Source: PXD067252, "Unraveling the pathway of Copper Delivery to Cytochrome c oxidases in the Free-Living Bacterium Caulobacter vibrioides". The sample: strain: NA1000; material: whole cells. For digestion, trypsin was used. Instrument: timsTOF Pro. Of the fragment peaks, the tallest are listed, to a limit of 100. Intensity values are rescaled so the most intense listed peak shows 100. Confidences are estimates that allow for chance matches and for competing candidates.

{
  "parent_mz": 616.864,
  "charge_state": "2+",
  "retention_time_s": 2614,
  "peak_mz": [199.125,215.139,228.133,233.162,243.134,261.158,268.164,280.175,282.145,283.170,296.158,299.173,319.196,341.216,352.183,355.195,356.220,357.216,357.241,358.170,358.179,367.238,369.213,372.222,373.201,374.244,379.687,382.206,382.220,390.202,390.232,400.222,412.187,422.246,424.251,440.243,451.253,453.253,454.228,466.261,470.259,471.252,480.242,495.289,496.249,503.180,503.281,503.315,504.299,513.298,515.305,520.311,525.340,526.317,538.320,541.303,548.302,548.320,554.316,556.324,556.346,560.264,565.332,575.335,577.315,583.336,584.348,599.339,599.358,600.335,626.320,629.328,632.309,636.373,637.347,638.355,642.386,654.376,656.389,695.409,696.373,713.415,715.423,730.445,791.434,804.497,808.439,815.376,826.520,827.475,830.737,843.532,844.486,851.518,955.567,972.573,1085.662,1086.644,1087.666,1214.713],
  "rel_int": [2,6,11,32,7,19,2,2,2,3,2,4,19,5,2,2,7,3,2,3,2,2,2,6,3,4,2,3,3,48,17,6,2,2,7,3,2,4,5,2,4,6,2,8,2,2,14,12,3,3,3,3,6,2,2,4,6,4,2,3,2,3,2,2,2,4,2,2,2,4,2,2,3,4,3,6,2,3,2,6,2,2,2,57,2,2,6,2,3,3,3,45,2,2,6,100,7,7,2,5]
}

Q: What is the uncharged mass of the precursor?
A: 1231.713 Da = 2 × (m/z − 1.00728).

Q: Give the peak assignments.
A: {"y(3) +TAK": 319.196, "y(4) +A": 390.232, "y(5) +L": 503.315, "y(7) +LN": 730.445, "y(8) +L": 843.532, "y(9) +E": 972.573, "y(10) +I": 1085.662, "b(2) +FI": 261.158, "b(3) +E": 390.202, "b(4) +L": 503.281, "y(4)-H2O": 372.222, "y(4)-NH3": 373.201, "y(6)-H2O": 599.358, "y(6)-NH3": 600.335, "y(7)-NH3": 713.415, "y(7)-NH3++": 357.216, "a(2)": 233.162, "IE-CO internal": 215.139, "LN internal": 228.133, "IE internal": 243.134, "NLA internal": 299.173, "LLN internal": 341.216, "IEL internal": 356.220, "ELLN internal": 470.259}

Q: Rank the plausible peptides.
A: FIELLNLATAK, 0.99

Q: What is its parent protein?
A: Uncharacterized protein (CCNA_01142, A0A0H3C7E6), residues 115 to 125.

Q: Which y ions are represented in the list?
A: y3, y4, y5, y7, y8, y9 and y10.

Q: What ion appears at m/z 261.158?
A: The m/z 261.158 peak is b(2), meaning the first 2 residues (FI), charge 1+.

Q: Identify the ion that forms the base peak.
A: m/z 972.573 is assigned as y(9), that is, the last 9 residues (ELLNLATAK), charge 1+.